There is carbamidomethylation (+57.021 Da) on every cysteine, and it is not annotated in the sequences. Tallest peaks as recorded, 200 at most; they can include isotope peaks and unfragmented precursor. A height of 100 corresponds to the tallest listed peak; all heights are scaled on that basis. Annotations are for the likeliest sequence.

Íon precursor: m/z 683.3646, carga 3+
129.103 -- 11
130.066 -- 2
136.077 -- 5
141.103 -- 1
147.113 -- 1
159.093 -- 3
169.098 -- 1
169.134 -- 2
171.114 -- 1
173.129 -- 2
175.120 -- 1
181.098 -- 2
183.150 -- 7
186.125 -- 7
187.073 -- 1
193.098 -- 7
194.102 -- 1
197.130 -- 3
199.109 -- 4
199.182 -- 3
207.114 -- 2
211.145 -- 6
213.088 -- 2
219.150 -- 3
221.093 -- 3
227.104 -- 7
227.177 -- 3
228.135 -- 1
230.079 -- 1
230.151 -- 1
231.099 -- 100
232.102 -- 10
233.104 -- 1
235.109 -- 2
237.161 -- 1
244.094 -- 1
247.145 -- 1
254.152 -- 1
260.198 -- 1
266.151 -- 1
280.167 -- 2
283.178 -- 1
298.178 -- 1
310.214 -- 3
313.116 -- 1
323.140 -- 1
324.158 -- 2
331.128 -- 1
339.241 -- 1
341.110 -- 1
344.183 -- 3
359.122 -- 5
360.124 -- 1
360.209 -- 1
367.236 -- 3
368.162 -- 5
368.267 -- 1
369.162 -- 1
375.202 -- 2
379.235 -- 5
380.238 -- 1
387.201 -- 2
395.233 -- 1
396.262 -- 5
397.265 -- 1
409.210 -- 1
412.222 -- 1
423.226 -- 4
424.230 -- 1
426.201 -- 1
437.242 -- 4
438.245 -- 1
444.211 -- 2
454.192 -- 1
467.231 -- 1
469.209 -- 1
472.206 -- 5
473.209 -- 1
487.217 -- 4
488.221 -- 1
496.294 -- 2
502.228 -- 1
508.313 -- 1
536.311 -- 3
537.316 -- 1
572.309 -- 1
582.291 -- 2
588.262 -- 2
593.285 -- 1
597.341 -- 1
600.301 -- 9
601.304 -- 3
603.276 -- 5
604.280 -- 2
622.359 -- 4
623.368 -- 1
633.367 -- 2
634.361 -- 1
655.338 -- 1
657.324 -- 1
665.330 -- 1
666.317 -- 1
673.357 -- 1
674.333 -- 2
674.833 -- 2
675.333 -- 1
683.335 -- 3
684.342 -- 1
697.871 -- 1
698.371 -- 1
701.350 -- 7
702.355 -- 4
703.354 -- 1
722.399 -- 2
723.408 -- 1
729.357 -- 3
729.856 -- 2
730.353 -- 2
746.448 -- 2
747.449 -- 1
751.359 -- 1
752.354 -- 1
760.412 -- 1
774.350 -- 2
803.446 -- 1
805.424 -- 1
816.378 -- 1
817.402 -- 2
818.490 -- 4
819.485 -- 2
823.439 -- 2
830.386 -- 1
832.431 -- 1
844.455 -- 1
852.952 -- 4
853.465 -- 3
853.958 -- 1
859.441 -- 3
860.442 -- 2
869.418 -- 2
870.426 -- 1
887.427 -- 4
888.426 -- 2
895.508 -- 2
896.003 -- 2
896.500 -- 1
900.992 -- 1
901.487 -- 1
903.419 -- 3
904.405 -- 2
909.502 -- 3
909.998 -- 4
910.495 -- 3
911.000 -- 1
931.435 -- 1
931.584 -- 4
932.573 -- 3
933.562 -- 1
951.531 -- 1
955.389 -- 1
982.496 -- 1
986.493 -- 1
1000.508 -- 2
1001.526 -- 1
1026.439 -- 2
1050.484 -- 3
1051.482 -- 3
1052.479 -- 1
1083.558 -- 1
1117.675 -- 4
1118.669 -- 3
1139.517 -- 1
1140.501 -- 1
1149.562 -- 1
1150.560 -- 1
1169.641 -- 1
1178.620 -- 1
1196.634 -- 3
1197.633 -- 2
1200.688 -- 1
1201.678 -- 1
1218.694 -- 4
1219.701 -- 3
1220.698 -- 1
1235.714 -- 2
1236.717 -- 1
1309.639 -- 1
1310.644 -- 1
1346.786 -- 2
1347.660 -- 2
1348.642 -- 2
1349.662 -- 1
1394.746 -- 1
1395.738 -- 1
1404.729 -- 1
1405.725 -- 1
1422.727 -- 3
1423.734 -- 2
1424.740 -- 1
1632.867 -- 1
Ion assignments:
- 231.10: y2
- 232.10: y2+i
- 186.13: b2
- 359.12: int DGGE
- 379.24: b4-NH3
- 396.26: b4
- 622.36: b6
- 437.24: int PLPE
- 910.00: b17²⁺+i
- 423.23: int PEPV
- 1218.69: b11
- 852.95: b16²⁺
- 344.18: y3
- 909.50: b17²⁺
- 536.31: int PEPVL
- 159.09: imm W
- 310.21: int PVL
- 910.50: b17²⁺+2i
- 1219.70: b11+i
- 324.16: int PEP
- 496.29: int PVLW
- 1346.79: b12
- 213.09: y2-H2O
- 633.37: int PLPEPV
- 266.15: b3-NH3
- 900.99: b17-NH3²⁺
- 283.18: b3
- 623.37: b6+i
- 169.10: b2-NH3
- 380.24: b4-NH3+i
- 537.32: int PEPVL+i
- 339.24: int KPL
- 233.10: y2+2i
- 368.27: a4
- 438.25: int PLPE+i
- 230.08: int DGG
- 397.27: b4+i
- 1220.70: b11+2i
- 244.09: int GGE
- 597.34: int PVLWT
- 830.39: y8
- 1200.69: b11-H2O
- 911.00: b17²⁺+3i
- 931.44: y9
- 901.49: b17-NH3²⁺+i
- 424.23: int PEPV+i
- 360.12: int DGGE+i
- 360.21: b7²⁺
First choice: GKPLPEPVLWTKDGGELPD
P(correct): 0.99
Molecular formula: C94H146N22O29
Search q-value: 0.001
Taxon: Homo sapiens
Measured neutral mass: 2047.072 Da
Peptide ends: one end was not made by the enzyme

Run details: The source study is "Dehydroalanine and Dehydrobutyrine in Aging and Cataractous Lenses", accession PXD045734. Taxonomy: Homo sapiens. Experimental condition: material: lens fiber cells; extract: urea-insoluble fraction; lens region: inner nucleus. Peptides were generated by digestion with trypsin. Spectra were acquired by HCD fragmentation; the instrument was Q Exactive.